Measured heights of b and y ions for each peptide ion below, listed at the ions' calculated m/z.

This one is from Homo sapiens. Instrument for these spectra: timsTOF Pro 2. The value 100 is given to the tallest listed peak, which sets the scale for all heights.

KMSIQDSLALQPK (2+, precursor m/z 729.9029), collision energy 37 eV
-----
244.166 (65) "y2+"
460.259 (35) "b4+"
485.308 (100) "y4+"
556.345 (74) "y5+"
669.429 (27) "y6+"
703.344 (36) "b6+"
756.461 (83) "y7+"
871.488 (15) "y8+"
974.498 (14) "b9+"
999.547 (80) "y9+"
1087.582 (27) "b10+"
1112.631 (59) "y10+"
1199.663 (64) "y11+"
1215.640 (14) "b11+"
1330.703 (26) "y12+"
-----

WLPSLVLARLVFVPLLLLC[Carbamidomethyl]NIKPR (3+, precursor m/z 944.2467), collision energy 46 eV
-----
272.172 (47) "y2+"
300.171 (10) "b2+"
397.223 (12) "b3+"
400.267 (9) "y3+"
450.758 (48) "y7++"
484.255 (22) "b4+"
513.351 (21) "y4+"
563.842 (32) "y9++"
575.361 (21) "b10++"
597.340 (47) "b5+"
624.895 (49) "b11++"
627.394 (26) "y5+"
668.910 (45) "y11++"
696.408 (45) "b6+"
787.424 (23) "y6+"
791.979 (12) "y13++"
900.508 (26) "y7+"
1013.592 (84) "y8+"
1117.700 (16) "y19++"
1126.677 (13) "y9+"
1174.242 (9) "y20++"
1266.285 (100) "y22++"
1336.813 (12) "y11+"
1435.882 (47) "y12+"
1494.920 (11) "b13+"
-----

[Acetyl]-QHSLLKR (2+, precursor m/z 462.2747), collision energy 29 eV
-----
303.214 (60) "y2+"
416.298 (96) "y3+"
508.251 (78) "b4+"
529.382 (100) "y4+"
616.414 (82) "y5+"
-----